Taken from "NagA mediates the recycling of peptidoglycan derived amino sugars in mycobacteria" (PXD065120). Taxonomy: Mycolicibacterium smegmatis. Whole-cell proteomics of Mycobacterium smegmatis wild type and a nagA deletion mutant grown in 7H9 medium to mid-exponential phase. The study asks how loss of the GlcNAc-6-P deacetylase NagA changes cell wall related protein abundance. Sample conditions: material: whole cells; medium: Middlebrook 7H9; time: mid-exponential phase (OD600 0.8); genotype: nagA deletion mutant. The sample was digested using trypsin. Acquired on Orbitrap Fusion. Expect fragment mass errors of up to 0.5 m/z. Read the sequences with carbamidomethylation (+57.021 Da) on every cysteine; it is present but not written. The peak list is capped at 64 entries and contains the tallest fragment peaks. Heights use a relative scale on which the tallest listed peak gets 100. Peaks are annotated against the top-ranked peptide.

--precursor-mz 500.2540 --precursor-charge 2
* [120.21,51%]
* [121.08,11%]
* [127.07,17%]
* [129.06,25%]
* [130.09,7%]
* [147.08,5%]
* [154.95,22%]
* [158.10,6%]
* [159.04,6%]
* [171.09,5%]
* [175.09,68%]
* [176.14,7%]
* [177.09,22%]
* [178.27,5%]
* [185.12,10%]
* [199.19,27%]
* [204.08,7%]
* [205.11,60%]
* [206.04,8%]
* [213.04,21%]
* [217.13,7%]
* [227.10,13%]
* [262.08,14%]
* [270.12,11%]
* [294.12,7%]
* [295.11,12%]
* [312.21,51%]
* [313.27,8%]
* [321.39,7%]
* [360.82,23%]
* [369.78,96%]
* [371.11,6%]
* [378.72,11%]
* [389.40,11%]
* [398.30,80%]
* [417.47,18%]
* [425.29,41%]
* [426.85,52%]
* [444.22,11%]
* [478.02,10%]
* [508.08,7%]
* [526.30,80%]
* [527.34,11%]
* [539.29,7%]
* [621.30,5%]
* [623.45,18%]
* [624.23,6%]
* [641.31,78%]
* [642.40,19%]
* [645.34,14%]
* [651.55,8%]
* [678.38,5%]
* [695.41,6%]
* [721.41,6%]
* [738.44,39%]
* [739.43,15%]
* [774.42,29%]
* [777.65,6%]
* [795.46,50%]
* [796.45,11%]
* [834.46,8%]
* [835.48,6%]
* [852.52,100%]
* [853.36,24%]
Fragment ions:
* 175.09 = y1 +R
* 312.21 = y2 +H
* 425.29 = y3 +L
* 526.30 = y4 +T
* 641.31 = y5 +D
* 321.39 = y5^2+
* 738.44 = y6 +P
* 369.78 = y6^2+
* 795.46 = y7 +G
* 398.30 = y7^2+
* 852.52 = y8 +G
* 426.85 = y8^2+
* 205.11 = b2 +FG
* 262.08 = b3 +G
* 158.10 = y1-17
* 294.12 = y2-18
* 295.11 = y2-17
* 721.41 = y6-17
* 360.82 = y6-18^2+
* 389.40 = y7-18^2+
* 834.46 = y8-18
* 177.09 = a2
* 527.34 = y4 13C
* 642.40 = y5 13C
* 739.43 = y6 13C
* 796.45 = y7 13C
* 853.36 = y8 13C
Likeliest peptide: FGGPDTLHR
Match confidence: 99%
Mods: none
Precursor error: +0.1 ppm
Cleavages seen: 8 of 8
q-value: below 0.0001
Precursor neutral mass: 998.493 Da